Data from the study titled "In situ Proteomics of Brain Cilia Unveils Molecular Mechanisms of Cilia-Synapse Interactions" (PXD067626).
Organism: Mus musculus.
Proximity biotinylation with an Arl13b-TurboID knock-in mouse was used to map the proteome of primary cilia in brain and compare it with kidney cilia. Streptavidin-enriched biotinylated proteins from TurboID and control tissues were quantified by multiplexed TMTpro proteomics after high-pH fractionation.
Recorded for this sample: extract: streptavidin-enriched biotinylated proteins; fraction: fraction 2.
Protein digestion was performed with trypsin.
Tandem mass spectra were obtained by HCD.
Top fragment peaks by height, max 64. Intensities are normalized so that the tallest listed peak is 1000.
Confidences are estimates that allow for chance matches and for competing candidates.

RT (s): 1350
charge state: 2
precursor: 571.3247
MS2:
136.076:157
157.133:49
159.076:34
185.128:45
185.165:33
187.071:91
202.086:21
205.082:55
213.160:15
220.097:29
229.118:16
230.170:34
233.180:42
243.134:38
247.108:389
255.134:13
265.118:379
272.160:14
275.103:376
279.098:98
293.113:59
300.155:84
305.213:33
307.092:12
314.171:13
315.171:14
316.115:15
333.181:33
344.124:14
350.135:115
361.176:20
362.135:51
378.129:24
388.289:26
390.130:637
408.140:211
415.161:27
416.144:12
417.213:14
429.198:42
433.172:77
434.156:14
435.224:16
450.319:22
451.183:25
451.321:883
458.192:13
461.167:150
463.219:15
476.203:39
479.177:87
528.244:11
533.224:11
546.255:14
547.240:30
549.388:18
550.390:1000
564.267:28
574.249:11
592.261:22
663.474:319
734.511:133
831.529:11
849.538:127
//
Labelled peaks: 136.076 (immonium Y); 157.133 (int AL-CO); 159.076 (int DA-CO); 185.128 (int AL); 185.165 (int LV-CO); 187.071 (int DA); 213.160 (int LV); 265.118 (a2); 275.103 (b2-H2O); 279.098 (int YD); 293.113 (b2); 300.155 (int DAL); 305.213 (whole tag); 350.135 (int YDA); 390.130 (b3-H2O); 408.140 (b3); 451.183 (a4); 451.321 (y1); 461.167 (b4-H2O); 463.219 (int YDAL); 479.177 (b4); 550.390 (y2); 564.267 (a5); 574.249 (b5-H2O); 592.261 (b5); 663.474 (y3); 734.511 (y4); 831.529 (y5-H2O); 849.538 (y5)
Peptide: EYDALVK(tmtpro)
ID confidence: 98%
Modifications: a TMTpro tag on K7 | Error: -0.2 ppm | Share of listed intensity explained: 81% | Bond coverage: 5 of 6 | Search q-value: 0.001 | Protein match: Unconventional myosin-VI (Myo6, Q64331) | Neutral mass: 1140.635 Da | Stretches of unproven order: E1-Y2